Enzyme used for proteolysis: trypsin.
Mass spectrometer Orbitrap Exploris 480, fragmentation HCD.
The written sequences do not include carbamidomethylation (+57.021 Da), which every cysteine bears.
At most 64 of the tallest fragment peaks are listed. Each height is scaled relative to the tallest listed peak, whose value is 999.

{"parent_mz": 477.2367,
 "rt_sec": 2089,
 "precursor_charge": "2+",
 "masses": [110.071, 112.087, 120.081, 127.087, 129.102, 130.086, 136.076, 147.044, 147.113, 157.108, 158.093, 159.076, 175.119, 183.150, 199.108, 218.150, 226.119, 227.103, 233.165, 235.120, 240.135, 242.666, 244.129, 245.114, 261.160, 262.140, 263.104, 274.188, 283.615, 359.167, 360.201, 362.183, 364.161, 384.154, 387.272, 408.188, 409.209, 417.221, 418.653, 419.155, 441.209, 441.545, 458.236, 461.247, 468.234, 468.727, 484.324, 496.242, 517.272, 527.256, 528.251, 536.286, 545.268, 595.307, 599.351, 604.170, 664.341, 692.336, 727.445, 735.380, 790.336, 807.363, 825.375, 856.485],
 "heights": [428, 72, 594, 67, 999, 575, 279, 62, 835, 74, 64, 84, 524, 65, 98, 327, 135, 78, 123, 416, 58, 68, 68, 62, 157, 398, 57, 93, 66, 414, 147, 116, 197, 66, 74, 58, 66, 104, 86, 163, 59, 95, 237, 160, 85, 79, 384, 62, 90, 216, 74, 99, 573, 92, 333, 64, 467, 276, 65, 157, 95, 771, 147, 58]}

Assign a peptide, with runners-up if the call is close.
RSDVSFDK
Match confidence: 0.99

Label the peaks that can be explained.
112.087 = imm R-NH3, 120.081 = imm F, 129.102 = y1-H2O+, 130.086 = y1-NH3+, 147.113 = y1+, 244.129 = y2-H2O+, 245.114 = y2-NH3+, 262.140 = y2+, 263.104 = int(FD), 359.167 = b3+, 409.209 = y3+, 441.209 = b4-NH3+, 458.236 = b4+, 468.234 = p-H2O++, 468.727 = p-NH3++, 496.242 = y4+, 517.272 = a5+, 527.256 = b5-H2O+, 545.268 = b5+, 595.307 = y5+, 664.341 = a6+, 692.336 = b6+, 790.336 = b7-NH3+, 807.363 = b7+